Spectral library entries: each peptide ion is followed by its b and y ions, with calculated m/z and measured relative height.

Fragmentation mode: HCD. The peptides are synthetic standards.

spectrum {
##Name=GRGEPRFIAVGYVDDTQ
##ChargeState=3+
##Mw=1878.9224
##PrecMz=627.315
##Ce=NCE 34
"m/e","RelativeIntensity","assignment"
"147.076","67","y1"
"214.130","5","b2"
"248.124","22","y2"
"249.127","2","b5++"
"327.178","3","b6++"
"400.194","24","b4"
"400.712","1","b7++"
"457.254","3","b8++"
"492.772","9","b9++"
"542.307","11","b10++"
"570.817","37","b11++"
"652.349","68","b12++"
"653.348","8","b6"
"701.883","20","b13++"
"759.397","46","b14++"
"816.910","100","b15++"
"867.434","9","b16++"
}

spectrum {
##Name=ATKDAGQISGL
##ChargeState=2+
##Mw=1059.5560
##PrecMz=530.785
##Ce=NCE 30
"m/e","RelativeIntensity","assignment"
"132.102","88","y1"
"173.092","30","b2"
"189.123","100","y2"
"244.129","5","b5++"
"276.155","82","y3"
"301.187","3","b3"
"336.669","17","b7++"
"389.239","18","y4"
"393.211","6","b8++"
"416.214","11","b4"
"436.727","22","b9++"
"465.238","5","b10++"
"487.251","19","b5"
"544.273","8","b6"
"574.320","3","y6"
"672.331","71","b7"
"785.415","47","b8"
"872.447","22","b9"
"888.479","9","y9"
"989.526","3","y10"
}

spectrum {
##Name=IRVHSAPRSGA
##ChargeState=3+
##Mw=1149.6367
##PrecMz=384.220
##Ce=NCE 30
"m/e","RelativeIntensity","assignment"
"147.076","2","y2"
"244.135","16","y5++"
"253.664","34","b4++"
"270.192","9","b2"
"297.180","33","b5++"
"332.698","4","b6++"
"369.261","5","b3"
"390.210","5","y4"
"487.262","100","y5"
"506.320","20","b4"
"519.284","7","y10++"
"558.299","17","y6"
"593.352","3","b5"
"645.331","38","y7"
"664.389","3","b6"
}

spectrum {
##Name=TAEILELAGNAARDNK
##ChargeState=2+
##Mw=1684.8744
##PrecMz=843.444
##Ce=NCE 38
"m/e","RelativeIntensity","assignment"
"147.113","4","y1"
"173.092","61","b2"
"261.156","6","y2"
"302.135","100","b3"
"376.183","3","y3"
"415.219","27","b4"
"458.733","1","y9++"
"528.303","7","b5"
"532.284","4","y4"
"603.321","6","y5"
"657.345","8","b6"
"674.358","7","y6"
"770.392","2","b15++"
"845.422","42","y8"
"916.460","52","y9"
"1012.531","9","b10"
"1029.544","41","y10"
"1158.586","41","y11"
"1271.670","33","y12"
"1384.754","6","y13"
"1425.733","2","b14"
"1513.797","2","y14"
}

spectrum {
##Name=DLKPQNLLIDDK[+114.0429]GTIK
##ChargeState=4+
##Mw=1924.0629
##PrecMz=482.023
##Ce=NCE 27
"m/e","RelativeIntensity","assignment"
"147.113","35","y1"
"229.118","37","b2"
"260.197","10","y2"
"330.706","5","y5++"
"335.185","5","y8+++"
"348.687","17","b6++"
"357.213","4","b3"
"361.245","4","y3"
"372.880","4","y9+++"
"388.219","8","y6++"
"405.229","10","b7++"
"418.266","33","y4"
"445.733","24","y7++"
"502.275","85","y8++"
"503.275","8","b12+++"
"523.626","4","y13+++"
"558.817","49","y9++"
"566.325","38","y14+++"
"582.325","27","b5"
"615.359","6","y10++"
"660.404","17","y5"
"672.380","4","y11++"
"696.367","75","b6"
"775.431","27","y6"
"784.936","5","y13++"
"809.452","27","b7"
"833.444","11","b14++"
"890.458","100","y7"
"922.536","8","b8"
"1003.542","31","y8"
"1116.626","5","y9"
}

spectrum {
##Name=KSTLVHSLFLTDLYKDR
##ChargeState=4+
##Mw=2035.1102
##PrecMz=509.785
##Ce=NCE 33
"m/e","RelativeIntensity","assignment"
"175.119","44","y1"
"209.624","5","y3++"
"216.134","3","b2"
"290.146","24","y2"
"291.156","29","y4++"
"317.182","2","b3"
"333.700","27","b6++"
"347.698","52","y5++"
"377.216","16","b7++"
"405.211","14","y6++"
"418.241","77","y3"
"430.266","6","b4"
"433.758","12","b8++"
"455.735","30","y7++"
"503.268","35","y12+++"
"507.293","28","b9++"
"512.277","29","y8++"
"529.334","24","b5"
"536.291","8","y13+++"
"563.835","10","b10++"
"573.986","10","y14+++"
"581.304","100","y4"
"585.811","43","y9++"
"607.668","12","y15+++"
"614.358","3","b11++"
"636.679","39","y16+++"
"642.353","19","y10++"
"666.393","6","b6"
"671.872","19","b12++"
"685.869","38","y11++"
"694.388","31","y5"
"753.425","3","b7"
"754.399","31","y12++"
"803.933","7","y13++"
"809.415","34","y6"
"860.475","4","y14++"
"866.509","4","b8"
"910.463","41","y7"
"1013.578","4","b9"
"1023.547","13","y8"
"1170.615","6","y9"
}

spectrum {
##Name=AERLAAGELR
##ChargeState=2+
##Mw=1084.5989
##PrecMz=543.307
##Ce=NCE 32
"m/e","RelativeIntensity","assignment"
"175.119","29","y1"
"201.087","8","b2"
"288.203","82","y2"
"357.188","13","b3"
"399.709","2","b8++"
"443.267","31","y8++"
"470.272","3","b4"
"474.267","8","y4"
"507.788","3","y9++"
"541.309","5","b5"
"545.304","15","y5"
"612.346","4","b6"
"616.341","25","y6"
"669.368","9","b7"
"729.425","29","y7"
"798.410","100","b8"
"911.495","16","b9"
}

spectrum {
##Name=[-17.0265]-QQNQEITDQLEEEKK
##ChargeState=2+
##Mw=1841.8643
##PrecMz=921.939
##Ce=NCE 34
"m/e","RelativeIntensity","assignment"
"147.113","72","y1"
"240.098","68","b2"
"275.208","41","y2"
"354.141","42","b3"
"482.199","47","b4"
"533.293","36","y4"
"611.242","80","b5"
"662.336","18","y5"
"1018.505","21","y8"
"1119.553","100","y9"
"1232.637","56","y10"
"1361.679","29","y11"
}